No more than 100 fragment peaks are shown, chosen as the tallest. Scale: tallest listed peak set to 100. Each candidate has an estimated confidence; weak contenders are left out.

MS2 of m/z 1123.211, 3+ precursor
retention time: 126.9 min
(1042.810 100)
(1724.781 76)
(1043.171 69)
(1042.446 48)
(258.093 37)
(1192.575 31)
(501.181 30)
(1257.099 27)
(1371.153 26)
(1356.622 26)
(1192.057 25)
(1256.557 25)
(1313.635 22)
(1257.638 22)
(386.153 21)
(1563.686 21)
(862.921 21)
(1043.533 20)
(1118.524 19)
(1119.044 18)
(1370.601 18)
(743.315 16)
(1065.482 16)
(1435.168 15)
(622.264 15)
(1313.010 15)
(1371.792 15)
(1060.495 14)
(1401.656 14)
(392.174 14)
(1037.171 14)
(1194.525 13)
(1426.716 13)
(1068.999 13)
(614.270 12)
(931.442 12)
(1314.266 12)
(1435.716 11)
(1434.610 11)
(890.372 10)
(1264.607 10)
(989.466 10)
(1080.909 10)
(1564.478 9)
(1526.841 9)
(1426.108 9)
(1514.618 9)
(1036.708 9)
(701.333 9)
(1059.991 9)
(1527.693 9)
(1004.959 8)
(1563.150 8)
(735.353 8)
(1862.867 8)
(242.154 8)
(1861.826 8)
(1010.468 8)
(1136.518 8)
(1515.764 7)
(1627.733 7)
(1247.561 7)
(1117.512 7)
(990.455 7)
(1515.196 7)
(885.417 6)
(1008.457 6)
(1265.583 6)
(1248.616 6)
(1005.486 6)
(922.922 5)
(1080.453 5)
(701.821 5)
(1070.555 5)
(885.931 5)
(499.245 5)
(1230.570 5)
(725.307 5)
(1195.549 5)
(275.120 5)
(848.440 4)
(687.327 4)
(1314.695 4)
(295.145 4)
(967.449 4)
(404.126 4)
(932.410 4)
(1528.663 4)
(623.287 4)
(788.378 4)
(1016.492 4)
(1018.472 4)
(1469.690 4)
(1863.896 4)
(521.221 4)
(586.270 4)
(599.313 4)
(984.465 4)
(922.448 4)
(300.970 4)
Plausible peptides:
1. AGLPC[Carbamidomethyl]QDLEFVQ[Deamidated]FHPTGIYGAGC[Carbamidomethyl]LITEGC[Carbamidomethyl]R [moderate, 80%]
Measured neutral mass: 3366.611 Da
Interpreted peaks:
b3	242.154
int PC[Carbamidomethyl]Q	386.153
y3	392.174
int C[Carbamidomethyl]QD	404.126
b5	499.245
int PC[Carbamidomethyl]QD	501.181
y4	521.221
int PC[Carbamidomethyl]QDL	614.270
y5	622.264
b7-NH3	725.307
y6	735.353
y7	848.440
y16^2	862.921
y17-H2O^2	922.448
y17-NH3^2	922.922
y17^2	931.442
b9	984.465
y8-H2O	990.455
y18^2	1004.959
y8	1008.457
y19-H2O^2	1060.495
y9	1065.482
parent-NH3^3	1117.512
y10-H2O	1118.524
y20^2	1119.044
y10	1136.518
y21^2	1192.575
b11	1230.570
y22^2	1257.099
y23^2	1313.635
y12	1356.622
y24^2	1371.153
y25^2	1435.168
y13	1469.690
y26^2	1515.196
y27^2	1563.686
y15	1627.733
y16	1724.781

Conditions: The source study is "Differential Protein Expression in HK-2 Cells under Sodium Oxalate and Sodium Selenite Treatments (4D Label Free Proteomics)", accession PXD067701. Species sampled: Homo sapiens. Experimental condition: strain: HK-2; material: cells; treatment: sodium oxalate. Proteins were subjected to digestion with trypsin. Instrument and fragmentation method: Q Exactive, HCD.